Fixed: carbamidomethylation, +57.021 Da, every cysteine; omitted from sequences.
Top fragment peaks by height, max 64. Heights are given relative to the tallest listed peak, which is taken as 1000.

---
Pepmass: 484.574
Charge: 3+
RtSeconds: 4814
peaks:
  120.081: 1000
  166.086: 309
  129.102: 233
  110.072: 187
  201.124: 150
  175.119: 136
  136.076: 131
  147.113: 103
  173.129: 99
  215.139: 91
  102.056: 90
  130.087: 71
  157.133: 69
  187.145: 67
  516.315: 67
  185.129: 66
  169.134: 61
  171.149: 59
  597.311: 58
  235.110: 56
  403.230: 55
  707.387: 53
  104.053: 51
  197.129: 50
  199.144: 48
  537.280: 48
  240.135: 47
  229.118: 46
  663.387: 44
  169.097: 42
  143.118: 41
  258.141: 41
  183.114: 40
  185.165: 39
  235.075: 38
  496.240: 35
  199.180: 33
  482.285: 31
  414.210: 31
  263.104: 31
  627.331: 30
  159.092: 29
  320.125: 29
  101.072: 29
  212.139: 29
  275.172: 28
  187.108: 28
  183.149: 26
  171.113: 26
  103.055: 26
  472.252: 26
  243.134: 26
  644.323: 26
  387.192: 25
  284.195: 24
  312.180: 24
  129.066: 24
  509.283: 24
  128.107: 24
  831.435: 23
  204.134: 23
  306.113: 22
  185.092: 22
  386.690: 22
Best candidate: KEEEKPPATEFF
Confidence in the match: moderate, 65%
Other candidates: TIELEM(+15.99)QTSQQK - very low, 10%; none of these - very low, 25%
Observed mass: 1450.700 Da
Annotated peaks for the first candidate:
imm(E)	102.056
imm(F)	120.081
y1	166.086
b3-H2O++	185.092
b2-H2O	240.135
b2	258.141
b3	387.192
internal PPATE	496.240
b5	644.323

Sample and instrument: Species in the dataset: Caenorhabditis elegans and Homo sapiens. Digested with trypsin. The fragmentation method was HCD, and the measurements were made on Q Exactive HF.